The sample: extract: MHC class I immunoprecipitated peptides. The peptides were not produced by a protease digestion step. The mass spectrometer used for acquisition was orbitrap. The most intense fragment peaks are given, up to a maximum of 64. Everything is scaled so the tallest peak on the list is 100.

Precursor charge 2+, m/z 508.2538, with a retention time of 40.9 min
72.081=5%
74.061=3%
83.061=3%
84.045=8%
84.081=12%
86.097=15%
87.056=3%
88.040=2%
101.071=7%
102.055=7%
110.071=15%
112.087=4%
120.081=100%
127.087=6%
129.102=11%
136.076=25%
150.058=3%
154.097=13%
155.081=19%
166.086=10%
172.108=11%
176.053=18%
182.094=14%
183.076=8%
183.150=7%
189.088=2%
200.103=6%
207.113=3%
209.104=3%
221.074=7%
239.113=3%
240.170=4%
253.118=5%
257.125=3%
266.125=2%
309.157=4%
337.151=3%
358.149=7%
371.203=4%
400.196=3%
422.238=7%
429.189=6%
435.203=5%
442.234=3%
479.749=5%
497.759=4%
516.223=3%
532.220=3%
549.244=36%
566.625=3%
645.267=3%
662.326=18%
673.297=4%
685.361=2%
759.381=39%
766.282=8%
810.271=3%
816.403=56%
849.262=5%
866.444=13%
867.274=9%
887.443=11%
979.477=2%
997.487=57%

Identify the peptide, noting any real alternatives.
QAGPINREM (0.99)

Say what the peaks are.
- 816.40: y7
- 759.38: y6
- 549.24: y4
- 662.33: y5
- 86.10: imm L/I
- 182.09: b2-H2O
- 866.44: b8
- 887.44: y8
- 172.11: a2
- 84.05: imm E-H2O
- 183.08: b2-NH3
- 101.07: a1
- 102.06: imm E
- 200.10: b2
- 435.20: y3
- 112.09: imm R-NH3
- 150.06: y1
- 337.15: b4-NH3
- 239.11: b3-H2O
- 257.13: b3
- 532.22: y4-NH3
- 400.20: y7-NH3²⁺
- 87.06: imm N
- 266.13: y4-H2O²⁺

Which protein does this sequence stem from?
E3 ubiquitin-protein ligase BRE1A (RNF20, Q5VTR2), residues 468 to 476 (not unique: other genes encoding it, 1).